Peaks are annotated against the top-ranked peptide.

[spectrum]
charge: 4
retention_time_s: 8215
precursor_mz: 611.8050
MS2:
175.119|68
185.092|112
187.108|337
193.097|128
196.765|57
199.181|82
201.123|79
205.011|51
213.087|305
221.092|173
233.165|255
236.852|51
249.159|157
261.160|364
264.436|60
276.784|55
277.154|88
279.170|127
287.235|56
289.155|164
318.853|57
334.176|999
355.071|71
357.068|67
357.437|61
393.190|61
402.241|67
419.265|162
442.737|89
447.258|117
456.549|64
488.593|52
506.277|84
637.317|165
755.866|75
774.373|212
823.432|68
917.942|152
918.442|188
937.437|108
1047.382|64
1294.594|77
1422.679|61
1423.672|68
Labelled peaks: y1 +R = 175.119, y3 +SM = 393.190, y4 +L = 506.277, y5 +M = 637.317, y6 +H = 774.373, y7 +Y = 937.437, y10 +DEL = 1294.594, y11 +K = 1422.679, y15++ = 917.942, b2 +YG = 221.092, a2 = 193.097, internal-GYI = 334.176, internal-GYIL = 447.258, y15++ isotope = 918.442, y11 isotope = 1423.672
What it could be: {"YGYILPDISKDELYHMLSMR": "very high"}
Formula: C111H170N26O32S2 | Calculated mass: 2443.1916 Da | Cleavages seen: 10 of 19 | From protein: Large ribosomal subunit protein uL15m (mrpl15, A0A8C4I1L0) | Species: Dicentrarchus labrax | Measured neutral mass: 2443.191 Da | Order not shown by the fragments: Y1-G2, Y3-L5, P6-S9, D11-L13, S18-M19

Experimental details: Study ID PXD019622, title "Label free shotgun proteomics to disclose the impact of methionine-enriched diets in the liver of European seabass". Sample organism: Dicentrarchus labrax. Sample details: material: liver; time: 85 days of feeding. The protease here was trypsin. The mass spectrometer was Q Exactive.